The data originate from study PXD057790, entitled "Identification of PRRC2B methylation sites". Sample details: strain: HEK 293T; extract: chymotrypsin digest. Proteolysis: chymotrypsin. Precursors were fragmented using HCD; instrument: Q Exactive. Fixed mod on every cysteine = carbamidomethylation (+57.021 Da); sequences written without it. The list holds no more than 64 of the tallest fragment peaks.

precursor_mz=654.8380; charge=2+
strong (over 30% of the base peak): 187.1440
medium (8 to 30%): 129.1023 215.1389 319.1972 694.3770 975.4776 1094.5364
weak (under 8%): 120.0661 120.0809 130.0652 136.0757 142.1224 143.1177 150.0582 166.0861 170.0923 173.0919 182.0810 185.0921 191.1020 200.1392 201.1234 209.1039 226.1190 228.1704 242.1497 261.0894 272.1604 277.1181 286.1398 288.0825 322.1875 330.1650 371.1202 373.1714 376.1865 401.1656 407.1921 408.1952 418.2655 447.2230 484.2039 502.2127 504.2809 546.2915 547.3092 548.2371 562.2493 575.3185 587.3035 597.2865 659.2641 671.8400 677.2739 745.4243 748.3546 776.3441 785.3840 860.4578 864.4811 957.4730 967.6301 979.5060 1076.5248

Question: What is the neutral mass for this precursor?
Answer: Applying (m/z − 1.00728) × 2 yields 1307.661 Da.

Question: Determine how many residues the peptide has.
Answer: 12 amino acid residues.

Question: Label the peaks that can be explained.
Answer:
187.1440	a2
1094.5364	y10
215.1389	b2
319.1972	y3
694.3770	y6
418.2655	y4
228.1704	int. VK
277.1181	int. FE
120.0809	Imm-F
484.2039	b5-H2O
401.1656	int. IDDG
376.1865	int. FEV
864.4811	y8
330.1650	b3
288.0825	int. DDG
547.3092	y5
502.2127	b5
979.5060	y9
1076.5248	y10-H2O
173.0919	y2-H2O
597.2865	b6-H2O
200.1392	int. KA
286.1398	int. DGI
120.0661	y1
504.2809	int. FEVK
191.1020	y2
447.2230	int. GIFE

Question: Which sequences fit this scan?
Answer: TIDDGIFEVKAT
Assignment confidence: 99%